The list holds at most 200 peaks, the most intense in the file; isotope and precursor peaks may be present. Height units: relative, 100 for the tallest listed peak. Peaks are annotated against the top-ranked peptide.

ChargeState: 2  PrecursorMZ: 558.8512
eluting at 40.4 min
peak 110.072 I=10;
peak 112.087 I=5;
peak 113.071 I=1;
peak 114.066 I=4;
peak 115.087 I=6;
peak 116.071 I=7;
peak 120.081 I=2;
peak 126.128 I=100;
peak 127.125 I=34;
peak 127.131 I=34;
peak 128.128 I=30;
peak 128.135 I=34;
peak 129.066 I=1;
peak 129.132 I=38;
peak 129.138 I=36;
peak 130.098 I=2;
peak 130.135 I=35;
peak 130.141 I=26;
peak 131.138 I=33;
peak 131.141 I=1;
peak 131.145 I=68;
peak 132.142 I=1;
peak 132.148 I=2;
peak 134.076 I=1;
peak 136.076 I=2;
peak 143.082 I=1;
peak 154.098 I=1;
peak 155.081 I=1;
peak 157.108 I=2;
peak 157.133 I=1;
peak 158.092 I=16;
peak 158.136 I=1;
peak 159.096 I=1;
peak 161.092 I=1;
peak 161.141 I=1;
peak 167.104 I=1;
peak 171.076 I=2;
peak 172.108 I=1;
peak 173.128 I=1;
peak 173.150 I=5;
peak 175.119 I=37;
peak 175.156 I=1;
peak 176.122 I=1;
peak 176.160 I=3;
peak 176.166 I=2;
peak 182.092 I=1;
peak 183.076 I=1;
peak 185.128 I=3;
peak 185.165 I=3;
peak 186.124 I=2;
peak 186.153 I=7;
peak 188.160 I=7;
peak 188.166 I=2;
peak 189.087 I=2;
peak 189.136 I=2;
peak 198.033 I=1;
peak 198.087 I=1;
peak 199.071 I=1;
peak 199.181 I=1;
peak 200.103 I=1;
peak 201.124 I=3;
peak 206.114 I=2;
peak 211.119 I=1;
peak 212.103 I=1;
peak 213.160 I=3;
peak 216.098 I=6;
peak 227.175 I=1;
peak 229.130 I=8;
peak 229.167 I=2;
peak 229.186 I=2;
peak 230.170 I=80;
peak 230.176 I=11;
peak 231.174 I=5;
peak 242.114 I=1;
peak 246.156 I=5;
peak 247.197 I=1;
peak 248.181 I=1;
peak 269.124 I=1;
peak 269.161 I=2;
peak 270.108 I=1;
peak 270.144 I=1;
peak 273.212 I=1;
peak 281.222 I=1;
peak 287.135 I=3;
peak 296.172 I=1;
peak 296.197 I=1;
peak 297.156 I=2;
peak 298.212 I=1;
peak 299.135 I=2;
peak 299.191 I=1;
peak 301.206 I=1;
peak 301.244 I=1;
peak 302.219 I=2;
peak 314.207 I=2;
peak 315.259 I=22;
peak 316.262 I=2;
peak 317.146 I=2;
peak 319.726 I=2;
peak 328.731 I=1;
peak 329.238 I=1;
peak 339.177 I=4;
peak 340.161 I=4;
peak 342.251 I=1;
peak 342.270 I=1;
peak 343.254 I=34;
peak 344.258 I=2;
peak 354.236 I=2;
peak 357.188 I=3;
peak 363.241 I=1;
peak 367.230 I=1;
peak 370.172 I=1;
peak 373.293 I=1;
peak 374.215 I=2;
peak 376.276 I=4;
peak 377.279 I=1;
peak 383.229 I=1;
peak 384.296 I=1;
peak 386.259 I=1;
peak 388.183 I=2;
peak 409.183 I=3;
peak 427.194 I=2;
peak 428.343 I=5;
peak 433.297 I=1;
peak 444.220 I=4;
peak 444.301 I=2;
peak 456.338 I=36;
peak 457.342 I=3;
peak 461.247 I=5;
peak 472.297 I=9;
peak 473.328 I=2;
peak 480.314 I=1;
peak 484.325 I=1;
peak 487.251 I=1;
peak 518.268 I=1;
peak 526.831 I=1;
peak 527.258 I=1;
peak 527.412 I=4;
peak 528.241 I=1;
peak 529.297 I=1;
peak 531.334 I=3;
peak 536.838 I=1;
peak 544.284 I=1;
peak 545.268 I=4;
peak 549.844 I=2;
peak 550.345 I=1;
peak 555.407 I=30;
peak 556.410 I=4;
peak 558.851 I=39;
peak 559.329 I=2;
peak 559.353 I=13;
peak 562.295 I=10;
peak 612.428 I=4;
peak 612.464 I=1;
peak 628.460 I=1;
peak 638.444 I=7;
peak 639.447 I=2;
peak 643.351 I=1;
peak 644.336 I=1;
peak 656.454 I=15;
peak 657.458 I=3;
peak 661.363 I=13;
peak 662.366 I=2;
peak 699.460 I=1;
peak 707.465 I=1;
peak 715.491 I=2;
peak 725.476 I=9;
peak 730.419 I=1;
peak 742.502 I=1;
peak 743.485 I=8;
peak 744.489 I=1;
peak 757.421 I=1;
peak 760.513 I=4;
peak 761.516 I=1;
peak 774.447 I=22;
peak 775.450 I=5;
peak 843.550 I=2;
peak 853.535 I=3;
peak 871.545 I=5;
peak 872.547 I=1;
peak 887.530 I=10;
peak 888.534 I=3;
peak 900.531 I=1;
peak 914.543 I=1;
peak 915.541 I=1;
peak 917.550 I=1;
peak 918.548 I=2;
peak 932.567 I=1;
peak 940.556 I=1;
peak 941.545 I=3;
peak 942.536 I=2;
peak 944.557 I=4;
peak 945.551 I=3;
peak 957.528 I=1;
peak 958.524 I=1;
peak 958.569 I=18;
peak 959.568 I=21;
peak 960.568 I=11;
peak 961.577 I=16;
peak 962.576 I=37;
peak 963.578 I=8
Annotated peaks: 175.119 (y1 +R), 246.156 (y2 +A), 374.215 (y3 +Q), 461.247 (y4 +S), 562.295 (y5 +T), 661.363 (y6 +V), 774.447 (y7 +L), 343.254 (b1 +(+229.16)-L), 456.338 (b2 +L), 555.407 (b3 +V), 656.454 (b4 +T), 743.485 (b5 +S), 871.545 (b6 +Q), 157.108 (y1-H2O), 158.092 (y1-NH3), 229.130 (y2-NH3), 357.188 (y3-NH3), 444.220 (y4-NH3), 544.284 (y5-H2O), 545.268 (y5-NH3), 643.351 (y6-H2O), 644.336 (y6-NH3), 757.421 (y7-NH3), 638.444 (b4-H2O), 725.476 (b5-H2O), 853.535 (b6-H2O), 315.259 (a1), 428.343 (a2), 527.412 (a3), 628.460 (a4), 715.491 (a5), 843.550 (a6), 549.844 (parent-H2O^2), 558.851 (parent^2), 161.092 (int(TS-CO)), 171.076 (int(TS-H2O)), 172.108 (int(QA-CO)), 173.128 (int(VT-CO)), 185.165 (int(LV-CO)), 189.087 (int(TS)), 198.087 (int(SQ-H2O)), 200.103 (int(QA)), 201.124 (int(VT)), 213.160 (int(LV)), 216.098 (int(SQ)), 269.124 (int(SQA-H2O)), 287.135 (int(SQA)), 296.197 (int(LVT-H2O)), 299.135 (int(TSQ-H2O)), 314.207 (int(LVT)), 317.146 (int(TSQ)), 388.183 (int(TSQA)), 112.087 (imm. R-NH3), 230.170 (whole tag), 126.128 (reporter), 127.125 (reporter), 127.131 (reporter), 128.128 (reporter), 128.135 (reporter), 129.132 (reporter), 129.138 (reporter), 130.135 (reporter), 130.141 (reporter), 131.138 (reporter), 131.141 (reporter), 131.145 (reporter), 132.142 (reporter isotope), 132.148 (reporter isotope), 159.096 (y1-NH3 isotope), 176.122 (y1 isotope), 231.174 (whole tag isotope), 316.262 (a1 isotope), 344.258 (b1 isotope), 457.342 (b2 isotope), 550.345 (parent-H2O^2 isotope), 556.410 (b3 isotope), 559.353 (parent^2 isotope), 639.447 (b4-H2O isotope), 657.458 (b4 isotope), 662.366 (y6 isotope), 744.489 (b5 isotope), 775.450 (y7 isotope), 872.547 (b6 isotope)
Best match: (+229.16)-LLVTSQAR (very high, 99%)
Chemical formula: C46[13C]4H90N13[15N]O14; Monoisotopic mass: 1115.6865 Da; Mass error: +1.2 ppm; Share of listed intensity explained: 74%; Backbone bonds with an ion: 7 of 7; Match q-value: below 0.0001; Neutral mass: 1115.688 Da; Order not shown by the fragments: none

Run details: Organism(s): Homo sapiens. Experimental condition: run type: fraction series; material: cells; fraction: 7. Protease used: trypsin. Acquisition details: instrument Q Exactive HF, fragmentation HCD.